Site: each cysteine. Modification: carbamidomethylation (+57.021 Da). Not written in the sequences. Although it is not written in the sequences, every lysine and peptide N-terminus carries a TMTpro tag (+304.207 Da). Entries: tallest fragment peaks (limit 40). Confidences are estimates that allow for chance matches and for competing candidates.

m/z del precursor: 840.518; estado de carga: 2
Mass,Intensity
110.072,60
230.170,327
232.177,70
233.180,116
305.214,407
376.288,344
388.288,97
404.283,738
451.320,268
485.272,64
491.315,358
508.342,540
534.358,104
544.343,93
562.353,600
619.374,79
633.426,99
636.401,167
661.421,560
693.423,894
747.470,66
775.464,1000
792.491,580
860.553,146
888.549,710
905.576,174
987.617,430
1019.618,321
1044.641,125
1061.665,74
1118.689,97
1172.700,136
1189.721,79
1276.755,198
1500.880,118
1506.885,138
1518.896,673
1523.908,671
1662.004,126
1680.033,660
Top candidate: VSAVNIVGQGK (near certain, 99%)
Modifications: only the fixed ones
Monoisotopic mass: 1679.0227 Da
Bond coverage: 10 of 10
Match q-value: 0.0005
Species: Homo sapiens
Precursor neutral mass: 1679.021 Da
Order not fixed by the main ion series: none
Assignments: y1 = 451.320; y2 = 508.342; y3 = 636.401; y4 = 693.423; y5 = 792.491; y6 = 905.576; y7 = 1019.618; y8 = 1118.689; y9 = 1189.721; y10 = 1276.755; b1 = 404.283; b2 = 491.315; b3 = 562.353; b4 = 661.421; b5 = 775.464; b6 = 888.549; b7 = 987.617; b8 = 1044.641; b9 = 1172.700; y3-17 = 619.374; b3-18 = 544.343; a1 = 376.288; a3 = 534.358; a4 = 633.426; a5 = 747.470; a6 = 860.553; parent = 1680.033; intact tag = 305.214

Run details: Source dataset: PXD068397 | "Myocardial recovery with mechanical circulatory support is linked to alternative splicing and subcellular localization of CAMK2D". Species sampled: Homo sapiens. The peptides come from proteins digested with trypsin. Mass spectrometer: Q Exactive HF-X. Multiply charged fragments may be listed at their singly charged m/z, since the data were charge-deconvoluted.